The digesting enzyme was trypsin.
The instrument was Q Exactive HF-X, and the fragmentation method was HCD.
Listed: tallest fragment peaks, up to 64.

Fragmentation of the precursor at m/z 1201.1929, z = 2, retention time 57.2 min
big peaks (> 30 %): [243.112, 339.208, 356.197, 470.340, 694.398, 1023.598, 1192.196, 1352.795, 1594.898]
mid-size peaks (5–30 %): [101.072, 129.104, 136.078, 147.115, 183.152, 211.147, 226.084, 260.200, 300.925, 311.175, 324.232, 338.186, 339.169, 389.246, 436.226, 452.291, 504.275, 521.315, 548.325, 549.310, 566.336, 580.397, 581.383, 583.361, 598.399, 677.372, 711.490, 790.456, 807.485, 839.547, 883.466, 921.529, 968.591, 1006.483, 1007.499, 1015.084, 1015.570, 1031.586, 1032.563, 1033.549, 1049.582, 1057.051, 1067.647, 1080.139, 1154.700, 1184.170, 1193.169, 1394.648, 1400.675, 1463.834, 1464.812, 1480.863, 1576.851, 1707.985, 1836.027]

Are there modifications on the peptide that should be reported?
No, none to report.

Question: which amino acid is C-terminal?
K = lysine.

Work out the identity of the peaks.
147.115 y1 +K; 260.200 y2 +I; 470.340 y4 +PI; 598.399 y5 +Q; 711.490 y6 +L; 839.547 y7 +Q; 968.591 y8 +E; 1154.700 y10 +SV; 1352.795 y12 +PT; 1480.863 y13 +Q; 1594.898 y14 +N; 1707.985 y15 +L; 1023.598 y18 2+ +PIQ; 1080.139 y19 2+ +L; 243.112 b2 +QN; 356.197 b3 +L; 566.336 b5 +PI; 694.398 b6 +Q; 807.485 b7 +L; 921.529 b8 +N; 1049.582 b9 +Q; 129.104 y1-H2O; 1463.834 y13-NH3; 1015.084 y18-NH3 2+; 226.084 b2-NH3; 338.186 b3-H2O; 339.169 b3-NH3; 436.226 b4-NH3; 548.325 b5-H2O; 549.310 b5-NH3; 677.372 b6-NH3; 790.456 b7-NH3; 1031.586 b9-H2O; 1032.563 b9-NH3; 101.072 a1; 1192.196 parent-H2O 2+; 183.152 int(LP-CO); 211.147 int(LP); 324.232 int(LPI); 339.208 int(PIQ); 452.291 int(LPIQ)

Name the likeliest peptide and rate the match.
QNLPIQLNQPTSVEQLQPIIK (99%)

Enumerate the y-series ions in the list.
y1, y2, y4, y5, y6, y7, y8, y10, y12, y13, y14, y15, y18 and y19.

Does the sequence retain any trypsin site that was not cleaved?
None.